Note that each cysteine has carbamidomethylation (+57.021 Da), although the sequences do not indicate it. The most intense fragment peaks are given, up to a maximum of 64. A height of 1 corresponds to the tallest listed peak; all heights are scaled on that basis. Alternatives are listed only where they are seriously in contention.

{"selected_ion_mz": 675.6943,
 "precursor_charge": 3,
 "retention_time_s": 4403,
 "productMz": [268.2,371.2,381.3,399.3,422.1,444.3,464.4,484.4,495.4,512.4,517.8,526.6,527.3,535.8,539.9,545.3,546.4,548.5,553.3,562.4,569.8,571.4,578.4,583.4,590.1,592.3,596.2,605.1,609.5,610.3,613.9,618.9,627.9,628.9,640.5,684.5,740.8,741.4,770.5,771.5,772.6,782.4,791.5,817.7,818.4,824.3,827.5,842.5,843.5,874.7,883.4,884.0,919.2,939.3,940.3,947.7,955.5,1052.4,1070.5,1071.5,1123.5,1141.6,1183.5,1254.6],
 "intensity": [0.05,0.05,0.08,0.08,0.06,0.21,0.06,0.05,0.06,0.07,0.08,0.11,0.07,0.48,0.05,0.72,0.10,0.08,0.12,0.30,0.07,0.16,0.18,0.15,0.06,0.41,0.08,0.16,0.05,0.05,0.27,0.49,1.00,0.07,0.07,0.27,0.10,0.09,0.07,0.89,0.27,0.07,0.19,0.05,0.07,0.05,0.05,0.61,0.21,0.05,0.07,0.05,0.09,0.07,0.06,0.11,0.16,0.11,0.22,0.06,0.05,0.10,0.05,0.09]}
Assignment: MGSEGHQDIDLAILTALLK (99%)
Modified residues: none
Calculated monoisotopic mass: 2024.0612 Da
Explained intensity: 69%
Bonds covered: 8 of 18
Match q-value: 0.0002
Measured neutral mass: 2024.061 Da
Order not shown by the fragments: S3-L11, A16-L17, L18-K19
Fragment annotation:
  444.3 y4
  526.6 b10-H2O 2+ or y10-H2O 2+
  535.8 y10 2+ or b10 2+
  545.3 y5
  546.4 y5 iso1
  583.4 b11-H2O 2+ or y11-H2O 2+
  592.3 b11 2+ or y11 2+
  618.9 b12-H2O 2+
  627.9 b12 2+
  684.5 b13 2+
  740.8 b14 2+
  771.5 y7
  772.6 y7 iso1
  791.5 b15 2+
  824.3 b8-H2O
  842.5 y8
  843.5 y8 iso1
  883.4 b17 2+
  919.2 y17 2+
  947.7 y18 2+
  955.5 y9 or b9
  1052.4 b10-H2O
  1070.5 y10 or b10
  1183.5 b11
  1254.6 b12

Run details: Species in the dataset: Mus musculus and Rattus norvegicus. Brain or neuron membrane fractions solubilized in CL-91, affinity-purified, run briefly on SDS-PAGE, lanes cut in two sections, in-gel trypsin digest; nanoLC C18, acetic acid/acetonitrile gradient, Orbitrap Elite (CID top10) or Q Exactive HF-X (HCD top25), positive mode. Sample conditions: material: brain membrane fraction; treatment: affinity purification with anti-NRX3; method: Orbitrap Elite, CID top10. Enzymatic digestion was performed using trypsin. MS2 resolution: low (0.5 m/z tolerance).